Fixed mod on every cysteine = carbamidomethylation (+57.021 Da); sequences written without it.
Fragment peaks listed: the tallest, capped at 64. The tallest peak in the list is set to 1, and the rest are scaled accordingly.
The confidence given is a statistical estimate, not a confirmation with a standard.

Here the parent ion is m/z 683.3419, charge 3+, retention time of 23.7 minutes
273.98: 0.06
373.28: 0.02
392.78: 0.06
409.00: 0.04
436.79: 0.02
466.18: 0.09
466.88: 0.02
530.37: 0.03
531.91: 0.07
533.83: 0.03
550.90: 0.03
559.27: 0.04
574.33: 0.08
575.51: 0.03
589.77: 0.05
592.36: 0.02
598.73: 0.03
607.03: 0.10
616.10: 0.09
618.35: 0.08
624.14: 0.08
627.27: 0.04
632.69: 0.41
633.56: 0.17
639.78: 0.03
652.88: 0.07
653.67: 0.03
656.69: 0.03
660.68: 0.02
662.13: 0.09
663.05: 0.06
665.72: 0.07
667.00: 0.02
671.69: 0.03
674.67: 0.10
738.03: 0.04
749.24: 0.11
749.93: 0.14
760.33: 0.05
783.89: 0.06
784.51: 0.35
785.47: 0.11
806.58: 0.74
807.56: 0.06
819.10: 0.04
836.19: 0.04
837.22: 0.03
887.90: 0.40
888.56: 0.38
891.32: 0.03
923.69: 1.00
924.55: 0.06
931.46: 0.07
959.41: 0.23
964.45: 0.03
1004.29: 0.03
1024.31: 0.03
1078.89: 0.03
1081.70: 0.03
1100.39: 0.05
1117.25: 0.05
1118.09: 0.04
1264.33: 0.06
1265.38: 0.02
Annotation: y3 +PTR at 373.28, y5 +SN at 574.33, y7 +PI at 784.51, y8 +M(+15.99) at 931.46, y8 2+ at 466.18, y11 2+ +PAI at 607.03, y13 2+ +ER at 749.24, y14 2+ +N at 806.58, y15 2+ +Y at 887.90, y16 2+ +A at 923.69, y16 3+ at 616.10, y17 2+ +A at 959.41, b10 2+ at 559.27, b11 2+ +M(+15.99) at 632.69, b13 2+ +PI at 738.03, b6-H2O at 662.13, y5 13C at 575.51, y7 13C at 785.47
Leading candidate: MAAYNERPAIM(+15.99)PISNPTR [99%]
Mass error: +2.9 ppm
Source protein: Malate dehydrogenase (Oxaloacetate-decarboxylating) (C8U37_1296, A0A2T5I980)
Organism: Trichococcus patagoniensis

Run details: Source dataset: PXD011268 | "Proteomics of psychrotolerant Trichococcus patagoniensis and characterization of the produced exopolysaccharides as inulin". The material is from Trichococcus patagoniensis. Experimental condition: strain: DSM 18806T; material: cells; treatment: growth at 30 °C; extract: French press lysate, in-gel tryptic digest; fraction: gel slice b. The sample was digested using trypsin. Fragment spectra were generated by CID and measured on LTQ Orbitrap. The fragment scans are low resolution (about ±0.5 m/z).